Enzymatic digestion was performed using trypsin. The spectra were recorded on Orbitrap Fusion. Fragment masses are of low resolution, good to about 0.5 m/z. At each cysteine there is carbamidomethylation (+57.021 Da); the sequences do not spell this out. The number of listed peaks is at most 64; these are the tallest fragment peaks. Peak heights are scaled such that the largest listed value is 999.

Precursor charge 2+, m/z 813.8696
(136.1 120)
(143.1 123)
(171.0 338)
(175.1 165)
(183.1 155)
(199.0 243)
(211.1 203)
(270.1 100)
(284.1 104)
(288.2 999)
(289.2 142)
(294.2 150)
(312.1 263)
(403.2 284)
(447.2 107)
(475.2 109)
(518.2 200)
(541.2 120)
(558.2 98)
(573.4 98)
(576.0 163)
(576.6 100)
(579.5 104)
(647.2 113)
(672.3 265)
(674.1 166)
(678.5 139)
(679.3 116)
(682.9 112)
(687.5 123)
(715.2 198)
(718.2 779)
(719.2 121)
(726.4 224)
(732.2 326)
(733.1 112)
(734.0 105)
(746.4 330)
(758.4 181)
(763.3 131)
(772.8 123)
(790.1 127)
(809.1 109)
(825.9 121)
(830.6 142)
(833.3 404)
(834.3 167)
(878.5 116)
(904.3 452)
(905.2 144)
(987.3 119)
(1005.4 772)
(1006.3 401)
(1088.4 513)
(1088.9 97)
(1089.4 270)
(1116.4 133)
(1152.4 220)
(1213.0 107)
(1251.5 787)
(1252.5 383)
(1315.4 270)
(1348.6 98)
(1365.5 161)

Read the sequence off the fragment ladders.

Converting the precursor at m/z 813.8696 (2+) to neutral mass gives 1625.725 Da.

y ladder from the C-terminus, baseline water + proton = 19.018:
y1 175.1: +156.1 = R
y2 288.2: +113.1 = L/I
y3 403.2: +115.0 = D
y4 518.2: +115.0 = D
y5 647.2: +129.0 = E
y6 718.2: +71.0 = A
y7 833.3: +115.1 = D
y8 904.3: +71.0 = A
y9 1005.4: +101.1 = T
y10 1152.4: +147.0 = a gap consistent with F, or M(+15.99)
y11 1315.4: +163.0 = Y
The whole peptide (MH+) lies 311.3 above the last y ion, matching a gap (residues unknown)

Take a proton (1.007) as the start and read the b series from the N-terminus:
b2 199.0: +198.0 = a gap, perhaps P + T, or V + V
b3 312.1: +113.1 = L/I
b4 475.2: +163.1 = Y

Partial sequence: <gap 198.0>LY<gap 147.0>TADAEDDLR. Leu and Ile weigh the same, so both are written L.

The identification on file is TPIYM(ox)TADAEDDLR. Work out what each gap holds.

TP weighs 198.100, for the gap of 198.0.
M(ox) weighs 147.035, for the gap of 147.0.
Calculated mass 1625.724 Da; observed 1625.725 Da.

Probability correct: 99%
Fragment ions: y1 175.1 | y2 288.2 | y3 403.2 | y4 518.2 | y5 647.2 | y6 718.2 | y7 833.3 | y8 904.3 | y9 1005.4 | y10 1152.4 | y10++ 576.6 | y11 1315.4 | y13++ 763.3 | b2 199.0 | b3 312.1 | b4 475.2 | y2-H2O 270.1 | b3-H2O 294.2 | a2 171.0 | a3 284.1 | a4 447.2 | Imm-Y 136.1 | y6 iso1 719.2 | y7 iso1 834.3 | y8 iso1 905.2 | y9 iso1 1006.3